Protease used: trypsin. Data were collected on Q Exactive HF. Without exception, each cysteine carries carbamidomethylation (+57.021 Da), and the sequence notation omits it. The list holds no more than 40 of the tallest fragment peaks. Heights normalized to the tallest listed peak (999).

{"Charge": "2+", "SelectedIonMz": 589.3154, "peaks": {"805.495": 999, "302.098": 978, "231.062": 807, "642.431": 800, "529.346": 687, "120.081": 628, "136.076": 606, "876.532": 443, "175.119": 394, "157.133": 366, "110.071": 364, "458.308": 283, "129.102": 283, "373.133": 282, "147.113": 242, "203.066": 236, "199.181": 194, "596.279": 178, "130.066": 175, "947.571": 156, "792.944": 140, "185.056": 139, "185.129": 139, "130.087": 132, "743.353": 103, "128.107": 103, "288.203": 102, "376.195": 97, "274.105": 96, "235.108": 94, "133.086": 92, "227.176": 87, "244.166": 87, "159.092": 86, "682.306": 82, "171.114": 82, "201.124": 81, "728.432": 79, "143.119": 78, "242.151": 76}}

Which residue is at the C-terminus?
Arginine (R)

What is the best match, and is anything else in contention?
1. DDAAYLAGLIR 99%

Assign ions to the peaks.
805.495 y7, 302.098 b3, 231.062 b2, 642.431 y6, 529.346 y5, 136.076 immonium Y, 876.532 y8, 175.119 y1, 157.133 int LA-CO, 458.308 y4, 373.133 b4, 203.066 a2, 199.181 int LI-CO, 947.571 y9, 185.129 int LA, 288.203 y2, 274.105 a3, 235.108 int AY, 227.176 int LI, 171.114 int GL, 143.119 int GL-CO, 242.151 int LAG

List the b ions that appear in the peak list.
b2, b3 and b4.

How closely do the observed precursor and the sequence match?
Referenced to the computed m/z of 589.3142, the error is +2.0 ppm.

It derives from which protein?
Galactose-3-O-sulfotransferase 3 (GAL3ST3, Q96A11), residues 219 to 229.